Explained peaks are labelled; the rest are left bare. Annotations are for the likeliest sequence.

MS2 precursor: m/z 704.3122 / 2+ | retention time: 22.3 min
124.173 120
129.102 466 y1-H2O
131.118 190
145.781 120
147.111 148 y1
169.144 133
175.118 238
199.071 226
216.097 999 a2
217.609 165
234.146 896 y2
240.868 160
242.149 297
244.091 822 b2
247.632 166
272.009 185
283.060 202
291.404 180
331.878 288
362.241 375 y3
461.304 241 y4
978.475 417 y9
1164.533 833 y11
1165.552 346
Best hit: NEGEGDSEEVKSK
Conf.: 99%
Not ruled out: nothing close
Chemical formula: C55H90N16O27
Theoretical neutral mass: 1406.6161 Da
Explained intensity: 63%
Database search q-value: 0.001
Protein's organism: Rattus norvegicus
Precursor neutral mass: 1406.610 Da

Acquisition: This sample is of Rattus norvegicus origin. Protease for the digest: trypsin. Analysis was carried out on Q Exactive.